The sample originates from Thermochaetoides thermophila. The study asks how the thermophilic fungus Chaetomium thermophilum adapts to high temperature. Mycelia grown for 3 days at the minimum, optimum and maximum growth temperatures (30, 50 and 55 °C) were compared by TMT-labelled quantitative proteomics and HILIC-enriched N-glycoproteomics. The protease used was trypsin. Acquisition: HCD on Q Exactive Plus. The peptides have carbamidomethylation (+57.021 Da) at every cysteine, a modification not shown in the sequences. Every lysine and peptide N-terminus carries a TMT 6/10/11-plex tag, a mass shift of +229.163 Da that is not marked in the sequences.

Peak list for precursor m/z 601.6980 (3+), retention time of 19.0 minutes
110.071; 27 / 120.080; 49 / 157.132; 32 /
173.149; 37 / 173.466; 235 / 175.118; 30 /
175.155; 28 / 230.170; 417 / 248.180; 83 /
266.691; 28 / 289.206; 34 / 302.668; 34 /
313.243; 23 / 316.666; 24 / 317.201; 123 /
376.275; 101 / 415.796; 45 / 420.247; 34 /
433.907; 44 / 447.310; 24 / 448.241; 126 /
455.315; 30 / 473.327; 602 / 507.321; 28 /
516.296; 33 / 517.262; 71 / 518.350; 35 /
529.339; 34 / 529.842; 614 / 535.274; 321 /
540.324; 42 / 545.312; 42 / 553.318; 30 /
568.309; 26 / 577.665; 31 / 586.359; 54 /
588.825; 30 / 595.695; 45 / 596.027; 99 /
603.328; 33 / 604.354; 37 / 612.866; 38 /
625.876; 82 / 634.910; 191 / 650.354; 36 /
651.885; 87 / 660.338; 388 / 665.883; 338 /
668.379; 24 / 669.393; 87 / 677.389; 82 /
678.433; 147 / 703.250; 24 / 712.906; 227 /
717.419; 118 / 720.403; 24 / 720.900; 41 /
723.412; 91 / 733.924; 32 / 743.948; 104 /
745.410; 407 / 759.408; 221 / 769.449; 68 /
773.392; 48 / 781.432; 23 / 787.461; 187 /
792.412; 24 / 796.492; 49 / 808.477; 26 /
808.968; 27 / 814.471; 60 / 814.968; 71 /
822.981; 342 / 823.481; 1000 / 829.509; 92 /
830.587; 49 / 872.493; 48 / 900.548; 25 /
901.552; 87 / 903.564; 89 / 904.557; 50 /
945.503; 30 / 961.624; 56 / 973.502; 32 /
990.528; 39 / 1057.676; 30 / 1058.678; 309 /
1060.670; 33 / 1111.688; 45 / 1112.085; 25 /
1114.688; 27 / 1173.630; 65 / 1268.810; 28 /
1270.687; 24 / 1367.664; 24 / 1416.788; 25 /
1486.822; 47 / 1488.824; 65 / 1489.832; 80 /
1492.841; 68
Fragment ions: cleaved tag (230.170), a1 (289.206), b1 (317.201), y1 (376.275), y3++ (415.796), a2 (420.247), b2 (448.241), y2-H2O (455.315), y2 (473.327), b3-H2O (517.262), y5++ (529.842), b3 (535.274), PMK internal (586.359), precursor-H2O+++ (595.695), precursor-NH3+++ (596.027), y7++ (634.910), b8++ (665.883), y8++ (678.433), a5 (717.419), y9++ (743.948), b5 (745.410), PLPMK internal (796.492), y3 (830.587), a7 (945.503), y4 (961.624), b7 (973.502), y5 (1058.678), y7 (1268.810)
Likeliest peptide: SMSPLPMKPK
Assignment confidence: 99%
Mods: only the fixed ones
Formula: C73[13C]12H146N15[15N]3O19S2
Theoretical neutral mass: 1802.0767 Da
Precursor error: -2.5 ppm
Bonds covered: 8 of 9
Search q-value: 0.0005
Taxon: Chaetomium thermophilum
Order taken from the database: P4-L5